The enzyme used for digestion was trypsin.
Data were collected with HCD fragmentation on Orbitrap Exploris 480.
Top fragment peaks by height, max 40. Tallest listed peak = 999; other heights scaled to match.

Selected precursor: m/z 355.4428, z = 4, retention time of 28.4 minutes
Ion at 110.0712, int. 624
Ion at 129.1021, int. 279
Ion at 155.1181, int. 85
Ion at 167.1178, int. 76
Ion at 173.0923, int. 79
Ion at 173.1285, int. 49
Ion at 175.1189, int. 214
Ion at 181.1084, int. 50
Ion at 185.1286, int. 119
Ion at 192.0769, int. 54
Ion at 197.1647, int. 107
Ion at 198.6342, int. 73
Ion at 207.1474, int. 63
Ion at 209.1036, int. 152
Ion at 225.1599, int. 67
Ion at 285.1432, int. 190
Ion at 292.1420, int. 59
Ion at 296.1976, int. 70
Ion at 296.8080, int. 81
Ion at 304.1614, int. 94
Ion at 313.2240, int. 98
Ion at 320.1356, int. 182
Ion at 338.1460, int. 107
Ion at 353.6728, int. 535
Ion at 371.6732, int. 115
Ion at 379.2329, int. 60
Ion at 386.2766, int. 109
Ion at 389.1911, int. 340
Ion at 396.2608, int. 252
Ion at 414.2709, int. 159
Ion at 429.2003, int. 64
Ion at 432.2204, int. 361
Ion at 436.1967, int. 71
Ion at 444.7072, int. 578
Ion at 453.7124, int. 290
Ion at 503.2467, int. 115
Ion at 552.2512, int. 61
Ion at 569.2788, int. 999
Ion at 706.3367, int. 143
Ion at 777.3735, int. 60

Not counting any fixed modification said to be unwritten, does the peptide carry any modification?
Negative.

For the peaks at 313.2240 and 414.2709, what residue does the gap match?
The gap is 101.0469, which matches threonine (T), residue mass 101.0477.

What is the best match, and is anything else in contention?
KIATVEAHHQER, 0.99

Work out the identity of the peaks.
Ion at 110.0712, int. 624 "immonium H"
Ion at 129.1021, int. 279 "n/a"
Ion at 155.1181, int. 85 "n/a"
Ion at 167.1178, int. 76 "n/a"
Ion at 173.0923, int. 79 "AT internal"
Ion at 173.1285, int. 49 "n/a"
Ion at 175.1189, int. 214 "y1"
Ion at 181.1084, int. 50 "AH-CO internal"
Ion at 185.1286, int. 119 "IA internal"
Ion at 192.0769, int. 54 "n/a"
Ion at 197.1647, int. 107 "n/a"
Ion at 198.6342, int. 73 "b4-H2O++"
Ion at 207.1474, int. 63 "n/a"
Ion at 209.1036, int. 152 "AH internal"
Ion at 225.1599, int. 67 "b2-NH3"
Ion at 285.1432, int. 190 "y4++"
Ion at 292.1420, int. 59 "n/a"
Ion at 296.1976, int. 70 "b3-NH3"
Ion at 296.8080, int. 81 "n/a"
Ion at 304.1614, int. 94 "y2"
Ion at 313.2240, int. 98 "b3"
Ion at 320.1356, int. 182 "EAH-H2O internal"
Ion at 338.1460, int. 107 "EAH internal"
Ion at 353.6728, int. 535 "y5++"
Ion at 371.6732, int. 115 "n/a"
Ion at 379.2329, int. 60 "n/a"
Ion at 386.2766, int. 109 "a4"
Ion at 389.1911, int. 340 "y6++"
Ion at 396.2608, int. 252 "b4-H2O"
Ion at 414.2709, int. 159 "b4"
Ion at 429.2003, int. 64 "n/a"
Ion at 432.2204, int. 361 "y3"
Ion at 436.1967, int. 71 "n/a"
Ion at 444.7072, int. 578 "y7-H2O++"
Ion at 453.7124, int. 290 "y7++"
Ion at 503.2467, int. 115 "y8++"
Ion at 552.2512, int. 61 "y4-NH3"
Ion at 569.2788, int. 999 "y4"
Ion at 706.3367, int. 143 "y5"
Ion at 777.3735, int. 60 "y6"

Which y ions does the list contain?
y1, y2, y3, y4, y5, y6, y7 and y8.

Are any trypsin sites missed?
Missed sites: 1, after K1.

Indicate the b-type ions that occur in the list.
b3 and b4.

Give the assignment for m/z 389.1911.
Ion: y6++. m/z: 389.1911. Corresponds to the last 6 residues (AHHQER), charge 2+.